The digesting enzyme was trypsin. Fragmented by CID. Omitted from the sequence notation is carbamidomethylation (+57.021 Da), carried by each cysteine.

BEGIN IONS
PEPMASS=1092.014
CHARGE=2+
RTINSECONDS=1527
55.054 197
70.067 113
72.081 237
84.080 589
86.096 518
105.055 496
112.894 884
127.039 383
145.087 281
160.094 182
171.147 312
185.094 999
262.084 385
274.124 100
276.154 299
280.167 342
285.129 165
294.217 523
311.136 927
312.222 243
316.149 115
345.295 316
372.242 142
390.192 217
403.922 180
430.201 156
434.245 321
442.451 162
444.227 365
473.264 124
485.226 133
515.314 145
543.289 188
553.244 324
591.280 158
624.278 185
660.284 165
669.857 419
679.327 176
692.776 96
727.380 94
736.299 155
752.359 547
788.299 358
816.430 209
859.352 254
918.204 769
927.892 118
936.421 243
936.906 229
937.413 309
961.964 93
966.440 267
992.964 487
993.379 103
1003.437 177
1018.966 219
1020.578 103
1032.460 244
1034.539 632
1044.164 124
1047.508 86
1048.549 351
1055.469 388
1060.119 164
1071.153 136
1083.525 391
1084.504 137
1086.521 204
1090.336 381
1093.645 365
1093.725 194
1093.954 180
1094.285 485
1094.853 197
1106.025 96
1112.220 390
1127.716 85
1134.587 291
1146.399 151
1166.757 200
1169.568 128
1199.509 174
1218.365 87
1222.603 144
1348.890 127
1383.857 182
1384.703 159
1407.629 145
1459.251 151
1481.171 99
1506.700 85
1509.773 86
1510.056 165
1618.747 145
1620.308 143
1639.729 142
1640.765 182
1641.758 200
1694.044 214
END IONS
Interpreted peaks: 276.154 [y2] | 390.192 [y3] | 1222.603 [y11] | 1640.765 [y15] | 936.421 [y17 2+] | 992.964 [y18 2+] | 312.222 [b3] | 543.289 [b5] | 727.380 [b7] | 1032.460 [b10] | 1407.629 [b13] | 1506.700 [b14] | 927.892 [y17-NH3 2+] | 294.217 [b3-H2O] | 171.147 [a2] | 1083.525 [prec-NH3 2+] | 70.067 [Imm-P] | 72.081 [Imm-V] | 84.080 [Imm-K-NH3] | 86.096 [Imm-L/I] | 1641.758 [y15 isotope]
Top hit: VVICAPSPDAPMFVMGVNEK and a sodium ion in place of a proton (+21.982 Da), position not fixed by the fragments
Posterior probability: 0.90
Protein match: Glyceraldehyde-3-phosphate dehydrogenase (GAPDHS, A0A3Q2LU41) | Protein positions: 178-197 | Taxon: Equus caballus